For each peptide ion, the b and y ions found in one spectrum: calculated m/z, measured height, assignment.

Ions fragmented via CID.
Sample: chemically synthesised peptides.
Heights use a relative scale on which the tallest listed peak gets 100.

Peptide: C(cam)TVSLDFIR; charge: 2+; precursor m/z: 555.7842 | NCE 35
175.12 / 3 y1; 262.09 / 21 b2; 288.20 / 5 y2; 361.15 / 16 b3; 425.25 / 2 y7^2+;
435.27 / 21 y3; 448.19 / 6 b4; 550.30 / 28 y4; 663.38 / 26 y5; 676.30 / 5 b6;
750.41 / 100 y6; 849.48 / 74 y7; 936.45 / 2 b8; 950.53 / 3 y8

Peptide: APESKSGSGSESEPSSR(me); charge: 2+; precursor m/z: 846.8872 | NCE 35
276.17 / 1 y2; 298.14 / 5 b3; 385.17 / 6 b4; 460.25 / 53 y4; 513.27 / 19 b5;
589.29 / 6 y5; 600.30 / 8 b6; 654.80 / 13 y13^2+; 657.32 / 5 b7; 676.33 / 23 y6;
698.32 / 78 y14^2+; 744.35 / 12 b8; 762.84 / 24 y15^2+; 801.37 / 6 b9; 805.37 / 10 y7;
811.37 / 26 y16^2+; 888.41 / 3 b10; 892.40 / 11 y8; 949.42 / 27 y9; 1017.45 / 12 b11;
1036.45 / 18 y10; 1093.48 / 51 y11; 1104.48 / 4 b12; 1180.51 / 100 y12; 1233.52 / 38 b13;
1308.60 / 7 y13; 1395.63 / 9 y14; 1504.64 / 2 b16; 1524.68 / 4 y15

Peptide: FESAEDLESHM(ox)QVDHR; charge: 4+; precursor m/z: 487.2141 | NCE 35
277.12 / 11 b2; 312.18 / 5 y2; 342.49 / 1 y8^3+; 385.51 / 1 y9^3+; 423.20 / 11 y10^3+;
427.20 / 3 y3; 461.54 / 4 y11^3+; 469.72 / 3 y7^2+; 513.23 / 8 y8^2+; 528.24 / 2 y13^3+;
557.25 / 100 y14^3+; 577.75 / 18 y9^2+; 600.26 / 4 y15^3+; 634.30 / 5 y10^2+; 679.26 / 7 b6;
691.81 / 10 y11^2+; 756.33 / 14 y12^2+; 792.34 / 2 b7

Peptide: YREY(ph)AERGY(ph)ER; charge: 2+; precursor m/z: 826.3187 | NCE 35
304.16 / 3 y2; 320.17 / 26 b2; 449.21 / 19 b3; 524.72 / 4 b7^2+; 547.19 / 5 y3;
604.21 / 15 y4; 674.74 / 4 b9^2+; 692.24 / 8 b4; 739.26 / 7 b10^2+; 744.79 / 2 y10^2+;
760.31 / 80 y5; 763.28 / 100 b5; 889.36 / 1 y6; 892.32 / 26 b6; 960.39 / 3 y7;
1048.42 / 14 b7; 1105.45 / 17 b8; 1203.42 / 13 y8; 1332.47 / 4 y9; 1348.48 / 4 b9;
1477.52 / 22 b10

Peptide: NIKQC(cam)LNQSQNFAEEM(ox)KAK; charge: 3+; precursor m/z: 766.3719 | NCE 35
242.65 / 3 b4^2+; 311.67 / 4 y5^2+; 346.24 / 2 y3; 356.23 / 13 b3; 411.70 / 3 y7^2+;
484.29 / 10 b4; 485.24 / 5 y8^2+; 493.28 / 5 y4; 500.26 / 7 b8^2+; 542.26 / 4 y9^2+;
543.77 / 3 b9^2+; 606.29 / 3 y10^2+; 607.80 / 6 b10^2+; 622.32 / 10 y5; 644.32 / 9 b5;
649.81 / 13 y11^2+; 664.82 / 9 b11^2+; 713.84 / 13 y12^2+; 738.36 / 23 b12^2+; 751.37 / 17 y6;
757.40 / 49 b6; 770.86 / 2 y13^2+; 822.40 / 20 y7; 827.40 / 13 y14^2+; 838.40 / 4 b14^2+;
871.45 / 8 b7; 902.92 / 2 b15^2+; 907.41 / 39 y15^2+; 969.47 / 8 y8; 971.44 / 100 y16^2+;
976.44 / 3 b16^2+; 999.50 / 6 b8; 1035.49 / 2 y17^2+; 1040.48 / 1 b17^2+; 1076.00 / 11 b18^2+;
1083.51 / 13 y9; 1086.54 / 3 b9; 1092.03 / 6 y18^2+; 1211.57 / 2 y10; 1214.59 / 1 b10;
1298.60 / 4 y11; 1328.64 / 1 b11

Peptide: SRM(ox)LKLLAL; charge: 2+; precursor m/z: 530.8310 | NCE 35
203.14 / 11 y2; 244.14 / 6 b2; 316.22 / 6 y3; 373.22 / 26 b6^2+; 391.18 / 3 b3;
409.26 / 11 y7^2+; 429.31 / 80 y4; 465.28 / 100 b8^2+; 504.26 / 40 b4; 557.40 / 3 y5;
632.35 / 29 b5; 745.44 / 29 b6; 817.52 / 6 y7; 858.52 / 17 b7

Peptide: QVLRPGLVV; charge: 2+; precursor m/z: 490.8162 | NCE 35
217.15 / 41 y2; 228.13 / 16 b2; 341.22 / 5 b3; 377.25 / 2 y7^2+; 382.74 / 5 b7^2+;
432.28 / 100 b8^2+; 484.31 / 51 y5; 497.32 / 16 b4; 640.41 / 28 y6; 753.50 / 49 y7;
764.48 / 21 b7; 852.57 / 5 y8; 863.55 / 6 b8

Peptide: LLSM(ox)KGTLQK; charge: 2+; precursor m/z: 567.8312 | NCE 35
227.18 / 10 b2; 275.17 / 3 y2; 314.21 / 3 b3; 388.26 / 3 y3; 411.23 / 6 y7^2+;
454.75 / 100 y8^2+; 489.30 / 3 y4; 511.29 / 29 y9^2+; 546.32 / 35 y5; 589.34 / 3 b5;
674.42 / 13 y6; 747.41 / 3 b7; 821.45 / 6 y7; 860.49 / 10 b8; 908.49 / 42 y8;
988.55 / 13 b9

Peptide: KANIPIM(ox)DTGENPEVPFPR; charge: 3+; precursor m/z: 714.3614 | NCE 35
258.65 / 4 y4^2+; 272.17 / 5 y2; 308.18 / 1 y5^2+; 314.18 / 3 b3; 419.24 / 3 y3;
421.23 / 47 y7^2+; 427.27 / 39 b4; 478.25 / 18 y8^2+; 500.76 / 5 b9^2+; 516.29 / 100 y4;
524.32 / 1 b5; 529.27 / 2 b10^2+; 571.29 / 5 y10^2+; 593.79 / 15 b11^2+; 615.36 / 20 y5;
621.81 / 3 y11^2+; 637.40 / 9 b6; 650.81 / 45 b12^2+; 679.32 / 2 y12^2+; 699.34 / 18 b13^2+;
744.40 / 9 y6; 752.84 / 5 y13^2+; 763.86 / 15 b14^2+; 784.44 / 3 b7; 813.40 / 65 b15^2+;
841.46 / 61 y7; 857.91 / 54 y15^2+; 861.92 / 3 b16^2+; 899.47 / 2 b8; 914.45 / 2 y16^2+;
935.46 / 10 b17^2+; 955.50 / 12 y8; 971.47 / 2 y17^2+; 983.98 / 1 b18^2+; 1000.51 / 7 b9;
1057.53 / 3 b10; 1084.54 / 2 y9; 1141.56 / 2 y10; 1186.58 / 11 b11; 1300.62 / 13 b12